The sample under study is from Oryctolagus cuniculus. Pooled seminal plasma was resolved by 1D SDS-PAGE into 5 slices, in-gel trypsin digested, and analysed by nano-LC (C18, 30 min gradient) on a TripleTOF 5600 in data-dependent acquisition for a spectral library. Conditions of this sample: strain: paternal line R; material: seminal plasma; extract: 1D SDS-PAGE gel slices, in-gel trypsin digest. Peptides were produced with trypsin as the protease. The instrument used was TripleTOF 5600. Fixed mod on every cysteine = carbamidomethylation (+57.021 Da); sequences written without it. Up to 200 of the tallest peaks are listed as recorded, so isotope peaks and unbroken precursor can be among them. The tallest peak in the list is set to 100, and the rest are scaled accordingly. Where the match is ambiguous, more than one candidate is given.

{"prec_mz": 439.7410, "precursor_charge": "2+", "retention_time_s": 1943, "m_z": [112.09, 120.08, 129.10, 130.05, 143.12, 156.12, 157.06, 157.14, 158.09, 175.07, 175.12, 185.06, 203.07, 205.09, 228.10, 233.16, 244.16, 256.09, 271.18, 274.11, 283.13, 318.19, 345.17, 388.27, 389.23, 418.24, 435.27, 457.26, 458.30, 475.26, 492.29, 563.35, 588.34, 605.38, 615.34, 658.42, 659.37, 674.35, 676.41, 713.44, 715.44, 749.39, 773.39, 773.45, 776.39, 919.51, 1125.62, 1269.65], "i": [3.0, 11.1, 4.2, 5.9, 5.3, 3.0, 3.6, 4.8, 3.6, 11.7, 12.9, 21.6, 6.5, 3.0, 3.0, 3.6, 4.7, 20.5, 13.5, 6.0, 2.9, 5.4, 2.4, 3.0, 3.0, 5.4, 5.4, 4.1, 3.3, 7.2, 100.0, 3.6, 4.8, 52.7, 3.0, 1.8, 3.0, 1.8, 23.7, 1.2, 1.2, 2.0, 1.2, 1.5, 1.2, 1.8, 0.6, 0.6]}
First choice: DSAIGFLR
Match probability: 99%
Next best: -
Modifications: none
Elemental formula: C39H63N11O12
Bond coverage: 5 of 7
Source protein: Lactotransferrin (LTF, G1TFW8)
Residues: 321-328
Species: Oryctolagus cuniculus
Residues the ladder does not order: D1-S2, F6-L7
Interpreted peaks: y1 at 175.12, y3 at 435.27, y4 at 492.29, y5 at 605.38, y6 at 676.41, b2 at 203.07, b3 at 274.11, y1-NH3 at 158.09, y2-NH3 at 271.18, y3-NH3 at 418.24, y4-NH3 at 475.26, b2-H2O at 185.06, b3-H2O at 256.09, a2 at 175.07, Imm-F at 120.08